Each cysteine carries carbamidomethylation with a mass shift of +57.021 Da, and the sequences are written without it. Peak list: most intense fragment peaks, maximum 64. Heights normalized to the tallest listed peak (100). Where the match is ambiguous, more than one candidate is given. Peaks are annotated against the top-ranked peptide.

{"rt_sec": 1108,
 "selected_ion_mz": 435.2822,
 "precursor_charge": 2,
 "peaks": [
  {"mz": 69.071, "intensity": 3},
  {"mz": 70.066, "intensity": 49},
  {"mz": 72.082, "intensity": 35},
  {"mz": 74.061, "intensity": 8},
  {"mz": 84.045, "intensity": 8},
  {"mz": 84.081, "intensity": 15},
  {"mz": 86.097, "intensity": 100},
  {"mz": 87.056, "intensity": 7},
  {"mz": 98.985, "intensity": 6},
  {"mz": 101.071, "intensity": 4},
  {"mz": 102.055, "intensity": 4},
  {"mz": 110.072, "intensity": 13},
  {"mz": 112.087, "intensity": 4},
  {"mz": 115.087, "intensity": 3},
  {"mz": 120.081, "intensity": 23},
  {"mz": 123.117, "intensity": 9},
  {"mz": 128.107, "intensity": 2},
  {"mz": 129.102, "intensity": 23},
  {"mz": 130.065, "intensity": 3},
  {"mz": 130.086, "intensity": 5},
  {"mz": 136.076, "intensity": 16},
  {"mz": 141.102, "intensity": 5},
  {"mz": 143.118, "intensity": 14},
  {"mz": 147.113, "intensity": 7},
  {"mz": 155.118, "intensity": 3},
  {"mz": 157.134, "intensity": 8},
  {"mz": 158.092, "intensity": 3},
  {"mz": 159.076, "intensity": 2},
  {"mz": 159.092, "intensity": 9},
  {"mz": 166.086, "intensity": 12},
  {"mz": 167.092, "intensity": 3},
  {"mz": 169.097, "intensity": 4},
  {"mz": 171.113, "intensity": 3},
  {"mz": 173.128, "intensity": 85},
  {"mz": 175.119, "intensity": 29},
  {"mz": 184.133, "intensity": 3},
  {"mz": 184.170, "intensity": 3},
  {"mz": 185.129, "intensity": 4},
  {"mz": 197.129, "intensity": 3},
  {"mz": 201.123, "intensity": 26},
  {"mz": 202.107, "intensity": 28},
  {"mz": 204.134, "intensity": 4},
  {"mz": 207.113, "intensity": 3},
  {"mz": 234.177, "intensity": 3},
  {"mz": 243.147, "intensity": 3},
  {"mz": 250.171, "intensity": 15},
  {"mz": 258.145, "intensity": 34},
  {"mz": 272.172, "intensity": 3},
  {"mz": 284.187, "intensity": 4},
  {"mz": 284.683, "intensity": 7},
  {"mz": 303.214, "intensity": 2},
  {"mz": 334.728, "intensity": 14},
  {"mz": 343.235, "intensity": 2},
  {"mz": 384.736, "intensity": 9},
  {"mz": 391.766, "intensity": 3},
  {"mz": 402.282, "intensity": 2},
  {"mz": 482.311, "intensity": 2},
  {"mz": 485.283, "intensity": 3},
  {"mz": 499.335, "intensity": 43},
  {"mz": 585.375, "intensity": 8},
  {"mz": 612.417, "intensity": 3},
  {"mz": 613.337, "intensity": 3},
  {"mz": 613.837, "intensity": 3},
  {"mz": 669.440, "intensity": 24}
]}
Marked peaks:
immonium L/I: 86.097
a2: 173.128
immonium P: 70.066
y4: 499.335
immonium V: 72.082
b3: 258.145
y1: 175.119
b2: 201.123
y6: 669.440
y4^2+: 250.171
immonium K-NH3: 84.081
int(LG-CO): 143.118
immonium R-NH3: 112.087
y7^2+: 391.766
y1-NH3: 158.092
y5: 612.417
int(LG): 171.113
int(PV): 197.129
y3: 402.282
y2: 303.214
y4-NH3: 482.311
Call: SLGLPVKR
Conf.: 0.99
Not ruled out: none in contention
Modifications: none; Formula: C39H72N12O10; Mass error: +0.5 ppm; Bond coverage: 7 of 7; Residues the ladder does not order: none

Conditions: The protein sample was treated with trypsin for digestion. Peptides were fragmented with HCD and the spectra were recorded on Q Exactive HF.